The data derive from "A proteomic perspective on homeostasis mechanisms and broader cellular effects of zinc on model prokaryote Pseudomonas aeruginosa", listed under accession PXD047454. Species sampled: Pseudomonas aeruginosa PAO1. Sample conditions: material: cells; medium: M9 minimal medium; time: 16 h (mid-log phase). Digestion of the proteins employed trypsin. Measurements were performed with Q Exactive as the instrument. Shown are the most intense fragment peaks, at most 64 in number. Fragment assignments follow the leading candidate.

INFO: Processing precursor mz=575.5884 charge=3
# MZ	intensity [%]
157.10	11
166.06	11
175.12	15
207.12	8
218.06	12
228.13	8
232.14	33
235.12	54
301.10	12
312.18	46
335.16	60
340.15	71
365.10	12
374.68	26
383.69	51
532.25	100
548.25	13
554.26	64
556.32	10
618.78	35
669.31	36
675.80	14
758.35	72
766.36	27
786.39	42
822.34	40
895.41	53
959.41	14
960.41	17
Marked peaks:
- 175.12: y1
- 232.14: y2
- 532.25: y6
- 669.31: y7
- 335.16: y7++
- 766.36: y8
- 383.69: y8++
- 618.78: y12++
- 675.80: y13++
- 157.10: b2
- 228.13: b3
- 822.34: b8
- 959.41: b9
- 374.68: y8-H2O++
- 758.35: b8-CH4SO
- 895.41: b9-CH4SO
- 554.26: precursor-CH4SO+++
- 207.12: int(HP-CO)
- 235.12: int(HP)
Best candidate: GVAM(ox)NPVDHPHGGGEGR and a sodium ion in place of a proton (+21.982 Da), position not fixed by the fragments (prob. 0.90)
Source protein: Large ribosomal subunit protein uL2 (rplB, Q9HWD8)
Residues: 222-238
Species: Pseudomonas aeruginosa
Neutral mass: 1723.743 Da